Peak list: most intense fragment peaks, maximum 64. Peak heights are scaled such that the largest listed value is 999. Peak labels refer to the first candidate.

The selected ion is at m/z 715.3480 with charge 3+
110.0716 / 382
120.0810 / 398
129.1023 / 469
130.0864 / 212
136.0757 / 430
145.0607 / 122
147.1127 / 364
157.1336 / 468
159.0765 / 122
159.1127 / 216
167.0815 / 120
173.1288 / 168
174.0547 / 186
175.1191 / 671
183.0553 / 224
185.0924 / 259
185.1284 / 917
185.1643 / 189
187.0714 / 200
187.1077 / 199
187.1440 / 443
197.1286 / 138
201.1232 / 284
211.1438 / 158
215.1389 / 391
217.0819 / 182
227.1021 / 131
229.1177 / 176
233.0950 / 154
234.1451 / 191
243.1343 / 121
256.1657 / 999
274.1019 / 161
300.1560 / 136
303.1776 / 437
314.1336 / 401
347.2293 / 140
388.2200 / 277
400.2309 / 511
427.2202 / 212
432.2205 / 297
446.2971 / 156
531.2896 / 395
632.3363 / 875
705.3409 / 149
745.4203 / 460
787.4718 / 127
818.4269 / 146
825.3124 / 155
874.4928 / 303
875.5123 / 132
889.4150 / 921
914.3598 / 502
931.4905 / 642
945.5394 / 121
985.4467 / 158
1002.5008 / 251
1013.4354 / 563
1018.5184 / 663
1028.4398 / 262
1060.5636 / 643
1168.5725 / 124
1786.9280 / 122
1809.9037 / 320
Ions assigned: 175.1191 y1; 303.1776 y2; 432.2205 y3; 531.2896 y4; 632.3363 y5; 745.4203 y6; 931.4905 y8; 1018.5184 y9; 914.3598 b9; 1013.4354 b10; 825.3124 b8-H2O; 985.4467 a10; 274.1019 SGE internal; 300.1560 GEL internal; 110.0716 imm(H)
Likeliest peptide: MSEDGHSVAVLSGELTVEQR (confident)
Elemental formula: C88H146N26O34S
Explained intensity: 32%
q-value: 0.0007
Organism: Spodoptera frugiperda
Residues the ladder does not order: M1-A9, G13-E14

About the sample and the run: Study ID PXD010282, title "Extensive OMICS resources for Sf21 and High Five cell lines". The study's record names Spodoptera frugiperda and Trichoplusia ni. The sample: strain: Sf21; material: cells; extract: tryptic peptides, high pH reversed-phase prefractionated; method: MaxQuant Andromeda peak list, HCD FTMS. Proteins were subjected to digestion with trypsin. Fragments with a clear isotope pattern were recalculated as singly charged ions.